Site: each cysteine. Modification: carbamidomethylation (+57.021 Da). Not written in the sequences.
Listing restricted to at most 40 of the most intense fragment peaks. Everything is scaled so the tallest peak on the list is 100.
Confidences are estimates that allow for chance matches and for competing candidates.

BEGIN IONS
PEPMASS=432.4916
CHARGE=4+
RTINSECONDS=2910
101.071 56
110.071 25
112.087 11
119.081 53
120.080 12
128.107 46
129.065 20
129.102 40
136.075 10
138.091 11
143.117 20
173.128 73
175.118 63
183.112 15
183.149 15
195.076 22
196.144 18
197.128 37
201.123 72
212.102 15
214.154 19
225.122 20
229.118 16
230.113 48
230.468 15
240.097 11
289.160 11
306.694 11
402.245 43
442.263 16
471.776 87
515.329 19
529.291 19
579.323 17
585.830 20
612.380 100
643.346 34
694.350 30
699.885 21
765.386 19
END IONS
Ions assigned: 101.07 Imm-Q, 112.09 Imm-R-NH3, 173.13 a2, 175.12 y1, 183.11 b2-H2O, 201.12 b2, 442.26 b4, 471.78 y8^2, 529.29 y9^2, 585.83 y10^2, 643.35 y11^2, 699.89 y12^2
Likeliest peptide: VTQLDLDGPKELSRR
Certainty: almost certain, 99%
Other candidates: none close
Modified residues: none | Formula: C73H127N23O25 | Calculated monoisotopic mass: 1725.9373 Da | Intensity explained: 40% | Cleavages seen: 7 of 14 | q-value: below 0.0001 | Protein: 28 kDa heat- and acid-stable phosphoprotein (PDAP1, Q13442) | Residues: 96-110

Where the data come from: Organism: Homo sapiens. Sample details: strain: HEK293T; material: cells, streptavidin pull-down of biotinylated proteins; treatment: biotin; dose: 500 µM biotin; time: 3 h biotin labelling; medium: DMEM with 10% fetal bovine serum. Proteins were proteolysed with trypsin. Fragmentation: HCD; instrument: LTQ Orbitrap Velos.